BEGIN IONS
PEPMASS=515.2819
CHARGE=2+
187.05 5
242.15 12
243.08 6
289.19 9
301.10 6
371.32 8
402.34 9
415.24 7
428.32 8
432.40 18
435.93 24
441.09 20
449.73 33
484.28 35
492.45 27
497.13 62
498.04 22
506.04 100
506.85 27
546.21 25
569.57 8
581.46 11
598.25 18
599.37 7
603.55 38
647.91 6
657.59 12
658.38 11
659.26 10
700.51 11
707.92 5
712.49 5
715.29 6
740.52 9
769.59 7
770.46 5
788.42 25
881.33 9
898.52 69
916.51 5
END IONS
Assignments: 242.15 -> b2, 301.10 -> y3-17, 371.32 -> b3, 415.24 -> y4-17, 432.40 -> y4, 449.73 -> b8(2+) or y8-18(2+), 484.28 -> b4, 506.04 -> p-18(2+), 546.21 -> y5, 598.25 -> b5, 599.37 -> b5 isotope, 712.49 -> b6, 769.59 -> b7, 788.42 -> y7, 881.33 -> b8-17, 898.52 -> b8, 916.51 -> y8
Rank 1: LKELNNGEL
P(correct): 99%
Elemental formula: C44H76N12O16
Share of listed intensity explained: 53%
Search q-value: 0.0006
Protein: Peptide chain release factor 1 (prfA, A6QIW2)
Residues: 350-358
Neutral mass: 1028.549 Da

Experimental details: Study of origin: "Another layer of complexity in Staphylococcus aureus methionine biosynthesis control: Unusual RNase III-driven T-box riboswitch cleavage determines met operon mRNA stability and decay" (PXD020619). The biological source of the sample is Staphylococcus aureus subsp. aureus str. Newman. Sample conditions: strain: Newman; material: cells; medium: chemically defined medium without methionine; treatment: methionine addition after methionine deprivation; dose: 10 mM methionine. Digested with trypsin. Expect fragment mass errors of up to 0.5 m/z.